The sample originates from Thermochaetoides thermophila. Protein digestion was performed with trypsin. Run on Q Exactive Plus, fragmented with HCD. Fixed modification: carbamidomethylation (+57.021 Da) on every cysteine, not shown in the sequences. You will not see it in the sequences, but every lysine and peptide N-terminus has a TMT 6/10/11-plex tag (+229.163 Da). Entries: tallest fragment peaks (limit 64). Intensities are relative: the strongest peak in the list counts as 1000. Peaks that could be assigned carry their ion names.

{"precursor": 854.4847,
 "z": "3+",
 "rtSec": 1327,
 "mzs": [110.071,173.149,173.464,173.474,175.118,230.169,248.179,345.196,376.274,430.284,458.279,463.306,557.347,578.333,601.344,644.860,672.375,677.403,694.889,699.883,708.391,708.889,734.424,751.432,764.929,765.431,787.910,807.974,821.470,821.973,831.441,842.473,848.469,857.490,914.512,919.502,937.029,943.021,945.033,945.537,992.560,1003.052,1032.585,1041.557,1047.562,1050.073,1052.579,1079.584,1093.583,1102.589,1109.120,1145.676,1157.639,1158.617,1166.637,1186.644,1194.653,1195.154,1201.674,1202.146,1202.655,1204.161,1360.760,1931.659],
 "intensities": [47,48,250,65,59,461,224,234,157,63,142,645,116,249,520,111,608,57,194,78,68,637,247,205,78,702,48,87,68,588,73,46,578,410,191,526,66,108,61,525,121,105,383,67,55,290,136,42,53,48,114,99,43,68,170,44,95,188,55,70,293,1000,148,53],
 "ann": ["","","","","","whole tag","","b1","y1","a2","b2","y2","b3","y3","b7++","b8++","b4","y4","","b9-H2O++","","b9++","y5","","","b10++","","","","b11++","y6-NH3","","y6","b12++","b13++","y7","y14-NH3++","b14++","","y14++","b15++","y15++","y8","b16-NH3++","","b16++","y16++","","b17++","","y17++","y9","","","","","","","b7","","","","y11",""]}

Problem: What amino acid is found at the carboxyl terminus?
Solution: Lysine, symbol K.

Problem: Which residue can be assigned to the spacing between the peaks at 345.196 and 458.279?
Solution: Between the peaks lies a gap of 113.083, matching leucine or isoleucine (L/I), for which the residue mass is 113.084.

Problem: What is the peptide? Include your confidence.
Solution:
#1 DIVDGKDSQILANGVDSK	0.99

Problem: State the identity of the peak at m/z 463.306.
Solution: The peak at m/z 463.306 is y2: the last 2 residues (SK), charge 1+.